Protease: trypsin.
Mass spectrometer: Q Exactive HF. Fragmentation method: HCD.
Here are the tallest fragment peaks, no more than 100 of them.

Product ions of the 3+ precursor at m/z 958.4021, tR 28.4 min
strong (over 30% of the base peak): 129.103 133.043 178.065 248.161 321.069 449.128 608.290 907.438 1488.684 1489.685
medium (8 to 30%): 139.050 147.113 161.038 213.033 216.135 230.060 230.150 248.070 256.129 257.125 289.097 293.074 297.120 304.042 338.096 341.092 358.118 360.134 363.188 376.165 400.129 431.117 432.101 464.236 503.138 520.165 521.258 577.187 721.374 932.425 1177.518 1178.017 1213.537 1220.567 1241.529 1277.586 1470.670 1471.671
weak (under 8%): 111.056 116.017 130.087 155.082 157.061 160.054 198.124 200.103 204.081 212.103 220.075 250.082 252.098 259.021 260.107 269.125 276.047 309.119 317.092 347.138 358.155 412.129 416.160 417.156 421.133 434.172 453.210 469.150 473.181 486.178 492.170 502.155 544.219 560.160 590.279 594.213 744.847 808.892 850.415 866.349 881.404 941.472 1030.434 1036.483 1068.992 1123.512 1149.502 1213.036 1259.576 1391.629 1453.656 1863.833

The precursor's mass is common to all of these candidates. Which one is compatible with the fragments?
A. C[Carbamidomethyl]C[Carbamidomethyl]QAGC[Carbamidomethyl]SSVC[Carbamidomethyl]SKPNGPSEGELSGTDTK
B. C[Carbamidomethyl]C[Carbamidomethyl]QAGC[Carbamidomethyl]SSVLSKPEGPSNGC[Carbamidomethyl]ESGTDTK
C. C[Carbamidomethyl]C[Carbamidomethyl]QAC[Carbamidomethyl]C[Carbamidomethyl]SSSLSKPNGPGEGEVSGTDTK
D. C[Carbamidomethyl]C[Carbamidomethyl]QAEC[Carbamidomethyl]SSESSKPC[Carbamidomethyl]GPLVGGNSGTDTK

A

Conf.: near certain, 99%
Marked peaks:
- 147.113: y1
- 248.161: y2
- 363.188: y3
- 464.236: y4
- 521.258: y5
- 608.290: y6
- 721.374: y7
- 850.415: y8
- 907.438: y9
- 1036.483: y10
- 1123.512: y11
- 1220.567: y12
- 1277.586: y13
- 1391.629: y14
- 1488.684: y15
- 744.847: y15^2
- 808.892: y16^2
- 1863.833: y18
- 932.425: y18^2
- 1068.992: y21^2
- 1177.518: y23^2
- 1213.036: y24^2
- 321.069: b2
- 449.128: b3
- 520.165: b4
- 577.187: b5
- 129.103: y1-H2O
- 130.087: y1-NH3
- 230.150: y2-H2O
- 590.279: y6-H2O
- 1259.576: y13-H2O
- 1470.670: y15-H2O
- 431.117: b3-H2O
- 432.101: b3-NH3
- 502.155: b4-H2O
- 503.138: b4-NH3
- 560.160: b5-NH3
- 133.043: a1
- 293.074: a2
- 421.133: a3
- 492.170: a4
- 155.082: int GP
- 198.124: int SK-H2O
- 200.103: int QA
- 212.103: int PN
- 216.135: int SK
- 220.075: int C[Carbamidomethyl]S-CO
- 230.060: int C[Carbamidomethyl]S-H2O
- 248.070: int C[Carbamidomethyl]S
- 257.125: int QAG
- 260.107: int VC[Carbamidomethyl]
- 269.125: int PNG
- 289.097: int C[Carbamidomethyl]Q
- 347.138: int SVC[Carbamidomethyl]
- 358.155: int C[Carbamidomethyl]SK-H2O
- 360.134: int C[Carbamidomethyl]QA
- 376.165: int C[Carbamidomethyl]SK
- 417.156: int C[Carbamidomethyl]QAG
- 434.172: int C[Carbamidomethyl]SSV
- 453.210: int PNGPS
- 1178.017: y23^2 isotope
- 1471.671: y15-H2O isotope
- 1489.685: y15 isotope